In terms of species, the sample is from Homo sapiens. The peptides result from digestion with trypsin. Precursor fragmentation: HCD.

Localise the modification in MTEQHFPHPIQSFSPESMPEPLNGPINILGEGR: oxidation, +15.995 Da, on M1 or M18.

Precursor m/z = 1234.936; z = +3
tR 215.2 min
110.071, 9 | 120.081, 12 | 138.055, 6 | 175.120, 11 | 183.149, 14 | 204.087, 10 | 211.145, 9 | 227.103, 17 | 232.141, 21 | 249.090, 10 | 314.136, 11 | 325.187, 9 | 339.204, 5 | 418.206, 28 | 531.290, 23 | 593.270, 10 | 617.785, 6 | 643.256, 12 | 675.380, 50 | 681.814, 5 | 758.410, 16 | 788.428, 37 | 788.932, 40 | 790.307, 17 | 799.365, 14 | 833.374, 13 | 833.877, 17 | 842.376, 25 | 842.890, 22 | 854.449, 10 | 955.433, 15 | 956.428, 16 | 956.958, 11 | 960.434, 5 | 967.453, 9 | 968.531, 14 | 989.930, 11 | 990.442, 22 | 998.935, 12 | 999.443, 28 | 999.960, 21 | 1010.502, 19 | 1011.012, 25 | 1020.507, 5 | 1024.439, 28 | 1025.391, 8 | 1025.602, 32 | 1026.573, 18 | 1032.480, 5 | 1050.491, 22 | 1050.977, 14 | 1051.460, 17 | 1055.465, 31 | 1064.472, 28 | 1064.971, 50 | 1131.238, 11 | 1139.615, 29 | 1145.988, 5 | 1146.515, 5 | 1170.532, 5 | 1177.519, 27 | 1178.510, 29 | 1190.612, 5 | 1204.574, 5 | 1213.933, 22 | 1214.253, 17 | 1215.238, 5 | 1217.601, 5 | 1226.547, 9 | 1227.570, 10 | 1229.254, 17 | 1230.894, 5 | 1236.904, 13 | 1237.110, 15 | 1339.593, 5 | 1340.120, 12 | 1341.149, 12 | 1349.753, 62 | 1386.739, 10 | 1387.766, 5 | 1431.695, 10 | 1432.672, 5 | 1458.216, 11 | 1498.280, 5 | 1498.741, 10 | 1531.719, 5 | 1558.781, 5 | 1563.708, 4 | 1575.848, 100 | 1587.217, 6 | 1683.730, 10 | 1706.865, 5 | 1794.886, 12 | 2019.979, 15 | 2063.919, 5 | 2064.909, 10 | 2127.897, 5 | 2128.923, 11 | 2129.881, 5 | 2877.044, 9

Localized to M1: M(+15.99)TEQHFPHPIQSFSPESMPEPLNGPINILGEGR. b14(2+) at 842.376, y19(2+) at 1010.502 and b8 at 1024.439 will fit M1 but will not fit M18.

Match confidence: confident
Fragment assignments: 110.071 = imm H, 120.081 = imm F, 175.120 = y1, 183.149 = internal PI-CO, 211.145 = internal PI, 227.103 = internal PE, 232.141 = y2, 249.090 = b2, 314.136 = b3-CH4SO, 325.187 = internal PLN, 339.204 = internal PIQ, 418.206 = y4, 531.290 = y5, 617.785 = b10(2+), 643.256 = b5, 675.380 = y13(2+), 681.814 = b11(2+), 758.410 = y7, 788.428 = y15(2+), 788.932 = y15(2+) M+1, 790.307 = b6, 833.374 = b14-H2O(2+), 833.877 = b14-NH3(2+), 842.376 = b14(2+), 955.433 = b16(2+), 960.434 = b8-CH4SO, 989.930 = b17-H2O(2+), 990.442 = b17-NH3(2+), 998.935 = b17(2+), 999.443 = b17(2+) M+1, 1010.502 = y19(2+), 1011.012 = y19(2+) M+1, 1024.439 = b8, 1055.465 = b18-H2O(2+), 1064.472 = b18(2+), 1064.971 = b18(2+) M+1, 1139.615 = y11, 1177.519 = b20(2+), 1229.254 = precursor-NH3(3+), 1339.593 = b23(2+), 1349.753 = y13, 1575.848 = y15, 1683.730 = b14, 1706.865 = y16, 2019.979 = y19, 2063.919 = b18-CH4SO, 2064.909 = b18-CH4SO M+1, 2127.897 = b18